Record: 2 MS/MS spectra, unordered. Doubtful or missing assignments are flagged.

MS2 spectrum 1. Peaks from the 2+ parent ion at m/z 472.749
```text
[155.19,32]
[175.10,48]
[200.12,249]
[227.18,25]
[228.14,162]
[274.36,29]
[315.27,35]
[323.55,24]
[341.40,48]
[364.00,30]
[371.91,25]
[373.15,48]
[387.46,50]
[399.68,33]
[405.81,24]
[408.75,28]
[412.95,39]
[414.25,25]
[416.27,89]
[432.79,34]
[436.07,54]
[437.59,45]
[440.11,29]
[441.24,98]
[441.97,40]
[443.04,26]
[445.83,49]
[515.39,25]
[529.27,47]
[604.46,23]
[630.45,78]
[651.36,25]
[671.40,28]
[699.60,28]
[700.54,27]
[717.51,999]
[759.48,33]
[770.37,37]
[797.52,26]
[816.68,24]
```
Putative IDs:
1. [Carbamidomethyl]-AVSNEIVR | moderate, 80%
2. another sequence or form | very low, 20%
Observed mass: 943.483 Da
Marked peaks: 175.10: y1, 274.36: y2, 387.46: y3, 630.45: y5, 717.51: y6, 816.68: y7, 228.14: b2, 315.27: b3, 671.40: b6, 770.37: b7, 699.60: y6-H2O, 200.12: a2

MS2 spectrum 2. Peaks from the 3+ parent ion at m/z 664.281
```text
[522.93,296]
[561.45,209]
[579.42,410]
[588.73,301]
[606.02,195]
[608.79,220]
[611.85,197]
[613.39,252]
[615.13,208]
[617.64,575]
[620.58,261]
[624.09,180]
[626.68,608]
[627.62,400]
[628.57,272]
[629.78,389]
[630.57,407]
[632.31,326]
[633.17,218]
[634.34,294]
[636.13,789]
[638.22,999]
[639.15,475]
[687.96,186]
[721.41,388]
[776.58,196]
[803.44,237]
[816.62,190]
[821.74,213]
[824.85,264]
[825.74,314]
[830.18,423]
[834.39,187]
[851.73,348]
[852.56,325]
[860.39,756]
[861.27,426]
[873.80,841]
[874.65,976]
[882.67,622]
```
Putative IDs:
1. NLNEKDYELLC[Carbamidomethyl]LDGTR with a calcium ion in place of two protons (+37.947 Da) (unlocalised) | high, 90%
Observed mass: 1989.821 Da
Marked peaks: 561.45: y5, 721.41: y6, 834.39: y7, 825.74: y13++, 882.67: y14++, 522.93: b8++, 579.42: b9++, 636.13: b10++, 830.18: b13++

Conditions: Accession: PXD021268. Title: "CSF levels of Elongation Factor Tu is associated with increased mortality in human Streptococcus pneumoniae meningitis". The biological source of the sample is Homo sapiens. CSF protein normalised to 200 µg/ml, pelleted, RapiGest denaturation, DTT/iodoacetamide, trypsin digestion; nano RPLC C18 (60 or 180 min gradients) on LTQ Orbitrap Velos, positive mode, data-dependent Top20 CID. Sample details: material: cerebrospinal fluid; clinical group: pneumococcal meningitis; time: hospital admission, before antibiotics. Cleavage enzyme: trypsin. Fragmentation technique: CID. Fragments were measured at unit resolution, so match them within 0.5 m/z.